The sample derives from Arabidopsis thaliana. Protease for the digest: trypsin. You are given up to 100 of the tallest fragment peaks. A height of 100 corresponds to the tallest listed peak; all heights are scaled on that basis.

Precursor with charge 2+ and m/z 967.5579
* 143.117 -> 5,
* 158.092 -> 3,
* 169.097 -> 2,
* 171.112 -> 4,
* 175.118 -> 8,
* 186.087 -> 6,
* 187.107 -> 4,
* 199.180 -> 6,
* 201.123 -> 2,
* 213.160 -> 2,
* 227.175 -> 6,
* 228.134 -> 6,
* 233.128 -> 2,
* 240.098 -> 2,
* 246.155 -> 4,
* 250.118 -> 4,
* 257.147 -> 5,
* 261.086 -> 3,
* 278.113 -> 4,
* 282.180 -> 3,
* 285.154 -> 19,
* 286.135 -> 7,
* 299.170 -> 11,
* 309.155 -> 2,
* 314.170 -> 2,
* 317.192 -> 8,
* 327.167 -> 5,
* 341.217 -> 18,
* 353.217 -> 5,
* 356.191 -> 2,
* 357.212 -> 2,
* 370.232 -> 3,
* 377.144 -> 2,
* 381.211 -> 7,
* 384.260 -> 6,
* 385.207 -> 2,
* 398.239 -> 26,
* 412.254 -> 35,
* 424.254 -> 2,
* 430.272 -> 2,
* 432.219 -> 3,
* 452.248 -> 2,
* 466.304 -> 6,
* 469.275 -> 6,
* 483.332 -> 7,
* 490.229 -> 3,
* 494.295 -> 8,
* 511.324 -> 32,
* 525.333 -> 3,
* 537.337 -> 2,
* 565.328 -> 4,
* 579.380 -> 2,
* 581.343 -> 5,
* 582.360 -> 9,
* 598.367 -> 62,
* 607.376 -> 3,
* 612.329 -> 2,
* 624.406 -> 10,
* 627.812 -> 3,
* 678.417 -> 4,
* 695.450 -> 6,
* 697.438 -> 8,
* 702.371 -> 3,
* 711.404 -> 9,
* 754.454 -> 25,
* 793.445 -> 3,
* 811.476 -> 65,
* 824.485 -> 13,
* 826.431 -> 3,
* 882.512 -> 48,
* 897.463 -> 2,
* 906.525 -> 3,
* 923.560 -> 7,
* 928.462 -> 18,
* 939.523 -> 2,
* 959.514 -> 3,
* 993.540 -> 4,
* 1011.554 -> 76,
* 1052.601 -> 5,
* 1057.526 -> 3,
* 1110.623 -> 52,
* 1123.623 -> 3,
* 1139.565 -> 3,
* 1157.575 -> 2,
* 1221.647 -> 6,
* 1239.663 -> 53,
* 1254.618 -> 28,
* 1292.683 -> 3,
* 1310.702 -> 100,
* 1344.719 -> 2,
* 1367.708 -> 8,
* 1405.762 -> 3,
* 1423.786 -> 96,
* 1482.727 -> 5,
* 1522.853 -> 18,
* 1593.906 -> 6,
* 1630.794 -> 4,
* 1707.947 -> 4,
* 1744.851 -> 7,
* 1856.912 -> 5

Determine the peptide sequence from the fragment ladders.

Precursor at m/z 967.5579 and 2+, hence neutral mass 1933.101 Da.

y series, C-terminal end first, starting from the mass of water plus a proton (19.018):
y1 175.118: +156.100 = R
y2 246.155: +71.037 = A
y3 317.192: +71.037 = A
y4 430.272: +113.080 = L/I
y6 598.367: +168.095 = maybe A + P; order not shown
y7 697.438: +99.071 = V
y8 754.454: +57.016 = G
y9 811.476: +57.022 = G
y10 882.512: +71.036 = A
y11 1011.554: +129.042 = E
y12 1110.623: +99.069 = V
y13 1239.663: +129.040 = E
y14 1310.702: +71.039 = A
y15 1423.786: +113.084 = L/I
y16 1522.853: +99.067 = V
y18 1707.947: +185.094 = maybe A + N, or G + Q; order not shown
The gap from the last y ion to the whole peptide (MH+) is 226.16, which corresponds to tentatively L/I + L/I

The b series goes from the N-terminus, and its starting value is a proton (1.007):
b2 227.175: +226.168 = tentatively L/I + L/I
b3 341.217: +114.042 = N
b4 412.254: +71.037 = A
b5 511.324: +99.070 = V
b6 624.406: +113.082 = L/I
b8 824.485: +200.079 = maybe A + E, or C + P; order not shown
b9 923.560: +99.075 = V
b10 1052.601: +129.041 = E
b11 1123.623: +71.022 = A

Partial sequence: <gap 226.168>NAVLAEVEAGGV<gap 168.095>LAAR. I and L are not distinguished.

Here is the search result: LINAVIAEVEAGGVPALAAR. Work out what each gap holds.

- LI: calculated 226.168, observed 226.168
- PA: calculated 168.090, observed 168.095
Peptide mass: 1933.100 Da (calculated).

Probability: 99%
Marked peaks:
int. AV-CO 143.117
y1-NH3 158.092
int. PA 169.097
int. AV 171.112
y1 175.118
int. NA 186.087
a2 199.180
int. VI 213.160
b2 227.175
int. IN 228.134
y2 246.155
int. PAL 282.180
int. NAV 285.154
int. INA 299.170
int. IAE 314.170
y3 317.192
b3 341.217
int. PALA 353.217
a4 384.260
int. INAV 398.239
b4 412.254
int. PALAA 424.254
y4 430.272
b5-NH3 494.295
b5 511.324
y6-NH3 581.343
y6 598.367
b6-NH3 607.376
b6 624.406
b7-NH3 678.417
y7 697.438
y8 754.454
y9 811.476
b8 824.485
y10 882.512
b9-NH3 906.525
b9 923.560
y11-H2O 993.540
y11 1011.554
b10 1052.601
y12 1110.623
b11 1123.623
y13-H2O 1221.647
y13 1239.663
y14-H2O 1292.683
y14 1310.702
y15 1423.786
y16 1522.853
y18 1707.947